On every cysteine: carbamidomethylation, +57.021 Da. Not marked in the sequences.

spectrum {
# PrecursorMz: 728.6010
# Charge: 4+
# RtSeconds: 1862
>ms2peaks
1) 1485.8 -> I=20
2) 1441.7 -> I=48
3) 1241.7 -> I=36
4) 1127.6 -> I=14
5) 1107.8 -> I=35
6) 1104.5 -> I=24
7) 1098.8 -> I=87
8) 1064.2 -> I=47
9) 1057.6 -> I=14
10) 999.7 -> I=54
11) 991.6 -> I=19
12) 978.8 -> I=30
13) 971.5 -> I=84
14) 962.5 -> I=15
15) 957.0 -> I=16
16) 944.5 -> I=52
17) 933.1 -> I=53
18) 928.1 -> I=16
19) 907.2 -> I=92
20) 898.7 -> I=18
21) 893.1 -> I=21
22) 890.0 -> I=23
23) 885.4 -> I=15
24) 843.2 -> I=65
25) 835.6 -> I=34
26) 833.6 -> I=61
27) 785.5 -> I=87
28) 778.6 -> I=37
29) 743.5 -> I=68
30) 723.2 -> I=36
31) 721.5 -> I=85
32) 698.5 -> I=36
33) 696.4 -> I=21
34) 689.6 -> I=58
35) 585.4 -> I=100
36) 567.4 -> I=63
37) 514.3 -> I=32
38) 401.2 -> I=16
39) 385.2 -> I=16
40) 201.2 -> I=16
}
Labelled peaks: 585.4: y5+, 907.2: b16++, 1098.8: b20-H2O++, 785.5: y7+, 743.5: b13++, 567.4: y5-H2O+, 833.6: b15-H2O++, 999.7: b18++, 933.1: b25+++, 1064.2: b19++, 1241.7: b11+, 698.5: y6+, 1107.8: b20++, 514.3: y4+, 1104.5: b10+, 890.0: b24+++, 1485.8: b13+, 898.7: y24+++ or b16-NH3++, 401.2: y3+, 385.2: b7-H2O++, 201.2: b2-H2O+ or y3++
Assignment: AFRADEPTTDHPFPTEQGESIALREP
Estimated confidence: 99%
Could also be: none
Modified residues: none; Theoretical neutral mass: 2910.3784 Da; Bonds covered: 12 of 25; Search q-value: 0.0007; Precursor neutral mass: 2910.375 Da; Order not fixed by the main ion series: A1-D10, P12-F13, P14-E16, Q17-G18

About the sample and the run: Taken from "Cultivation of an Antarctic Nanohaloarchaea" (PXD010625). Experimental condition: run type: fraction series; organism: Candidatus Nanohaloarchaeum antarcticus with Halorubrum lacusprofundi (enrichment co-culture); material: cells (whole cell protein extract); extract: SDS-PAGE gel slice, in-gel trypsin digest; fraction: gel slice 52-95 kDa. Enzymatic digestion was performed using trypsin. Measured on Orbitrap Fusion Lumos. The fragment scans are low resolution (about ±0.5 m/z).